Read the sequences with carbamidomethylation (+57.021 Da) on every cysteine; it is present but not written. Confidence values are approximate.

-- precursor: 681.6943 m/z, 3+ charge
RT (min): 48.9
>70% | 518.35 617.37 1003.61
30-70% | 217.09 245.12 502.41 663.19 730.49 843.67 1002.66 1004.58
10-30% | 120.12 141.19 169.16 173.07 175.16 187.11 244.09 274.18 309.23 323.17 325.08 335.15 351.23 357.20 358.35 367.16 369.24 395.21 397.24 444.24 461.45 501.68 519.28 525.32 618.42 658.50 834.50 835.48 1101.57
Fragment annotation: y1 = 175.16, y5 = 518.35, y6 = 617.37, y6++ = 309.23, y7 = 730.49, y8 = 843.67, b2 = 187.11, b3 = 244.09, b4 = 357.20, b5 = 444.24, b11 = 1101.57, b2-H2O = 169.16, b6-H2O = 525.32, y5 iso1 = 519.28, y6 iso1 = 618.42
Top candidate: DAGLSVTDINDVILVGGQTR
Posterior probability: 99%
Modified residues: none | Calculated monoisotopic mass: 2042.0644 Da | Mass error: -1.6 ppm | Backbone bonds with an ion: 10 of 19 | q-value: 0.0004 | Protein match: Chaperone protein DnaK (dnaK, O32464) | Residues: 326-345 | Observed mass: 2042.061 Da

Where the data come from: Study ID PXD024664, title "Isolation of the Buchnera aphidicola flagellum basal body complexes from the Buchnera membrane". The biological source of the sample is Buchnera aphidicola str. APS (Acyrthosiphon pisum). The sample: strain: APS (symbiont of Acyrthosiphon pisum); material: Buchnera cells isolated from pea aphids; host: Acyrthosiphon pisum line LSR1, 4th instar. The proteins were cleaved with trypsin. Analysis was carried out on Orbitrap Fusion. Low-resolution MS/MS; allow 0.5 m/z on fragment masses.